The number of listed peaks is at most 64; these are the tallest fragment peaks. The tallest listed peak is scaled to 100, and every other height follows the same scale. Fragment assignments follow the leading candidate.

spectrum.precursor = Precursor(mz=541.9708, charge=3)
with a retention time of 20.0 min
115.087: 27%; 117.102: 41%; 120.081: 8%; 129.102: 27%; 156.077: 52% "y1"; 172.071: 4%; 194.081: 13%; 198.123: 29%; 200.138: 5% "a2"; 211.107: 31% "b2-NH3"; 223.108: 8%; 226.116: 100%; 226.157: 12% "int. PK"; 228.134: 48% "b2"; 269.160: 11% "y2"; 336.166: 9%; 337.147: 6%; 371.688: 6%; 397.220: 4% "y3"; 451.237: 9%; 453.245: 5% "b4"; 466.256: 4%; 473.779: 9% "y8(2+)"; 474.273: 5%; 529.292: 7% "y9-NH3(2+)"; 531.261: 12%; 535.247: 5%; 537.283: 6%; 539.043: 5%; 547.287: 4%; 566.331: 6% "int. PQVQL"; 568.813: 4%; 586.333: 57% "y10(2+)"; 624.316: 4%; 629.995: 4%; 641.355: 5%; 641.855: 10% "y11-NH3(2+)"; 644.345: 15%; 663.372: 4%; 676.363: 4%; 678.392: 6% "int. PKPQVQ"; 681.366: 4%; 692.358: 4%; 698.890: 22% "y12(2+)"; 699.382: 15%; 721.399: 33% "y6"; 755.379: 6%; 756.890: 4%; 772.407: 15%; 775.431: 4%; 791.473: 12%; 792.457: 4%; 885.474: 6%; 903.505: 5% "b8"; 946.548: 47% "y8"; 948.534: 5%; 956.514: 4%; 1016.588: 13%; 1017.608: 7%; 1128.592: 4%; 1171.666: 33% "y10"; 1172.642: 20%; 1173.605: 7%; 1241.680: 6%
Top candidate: VQPQPQPKPQVQLH
Probability correct: 99%
Lower-ranked matches: nothing close
PTMs: none
Calculated monoisotopic mass: 1622.8893 Da
Mass error: +0.8 ppm
Intensity explained: 44%
From protein: Zyxin (ZYX, Q15942)
Residues: 224-237
Protein's organism: Homo sapiens
Order not shown by the fragments: V1-Q2, P3-Q4, P5-Q6, P7-K8, P9-V11

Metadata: The sample comes from Homo sapiens. Experimental condition: material: blood serum; clinical group: healthy; extract: endogenous peptides (below 10 kDa ultrafiltrate, C18 desalted). The peptides under study were measured in the absence of a protease digestion step. Mass spectrometer used: Q Exactive HF.